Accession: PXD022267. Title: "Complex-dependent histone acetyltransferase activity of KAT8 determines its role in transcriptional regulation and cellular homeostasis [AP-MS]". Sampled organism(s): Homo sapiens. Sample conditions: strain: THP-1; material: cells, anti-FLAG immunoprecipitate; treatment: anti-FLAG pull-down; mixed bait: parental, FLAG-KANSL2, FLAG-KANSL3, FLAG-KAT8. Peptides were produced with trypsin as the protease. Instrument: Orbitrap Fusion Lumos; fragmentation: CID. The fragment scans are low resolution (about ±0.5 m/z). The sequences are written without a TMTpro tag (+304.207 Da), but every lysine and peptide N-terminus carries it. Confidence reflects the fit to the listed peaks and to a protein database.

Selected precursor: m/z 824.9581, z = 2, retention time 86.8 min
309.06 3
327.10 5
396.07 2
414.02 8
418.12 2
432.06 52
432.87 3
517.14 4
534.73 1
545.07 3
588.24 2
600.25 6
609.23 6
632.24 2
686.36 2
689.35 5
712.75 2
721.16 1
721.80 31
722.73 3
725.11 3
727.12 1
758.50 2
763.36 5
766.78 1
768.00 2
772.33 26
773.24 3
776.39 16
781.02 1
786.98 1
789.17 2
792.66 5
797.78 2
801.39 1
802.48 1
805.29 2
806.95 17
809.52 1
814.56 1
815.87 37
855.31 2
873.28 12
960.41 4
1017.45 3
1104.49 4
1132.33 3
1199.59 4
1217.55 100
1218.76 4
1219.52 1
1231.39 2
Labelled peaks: 432.06: y5 | 545.07: y6 +L | 960.41: y11 | 1132.33: y13 +AT | 418.12: b1 +L | 517.14: b2 +V | 689.35: b4 +AT | 776.39: b5 +S | 1017.45: b8 +PGS | 1104.49: b9 +S | 1217.55: b10 +L | 414.02: y5-18 | 1199.59: b10-18 | 873.28: y10 or b6 | 815.87: parent-18(2+) | 432.87: y5+i
Ranking:
  LVATSPGSSLPGATS, probability 0.99
Mods: only the fixed ones | Monoisotopic mass: 1647.9004 Da | Precursor mass error: +0.8 ppm | Share of listed intensity explained: 63% | Bond coverage: 7 of 14 | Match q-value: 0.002 | Protein: KAT8 regulatory NSL complex subunit 3 (KANSL3, Q9P2N6) | Position in protein: 732-746 | Protein's organism: Homo sapiens | Neutral mass: 1647.902 Da | Termini: one end was not made by the enzyme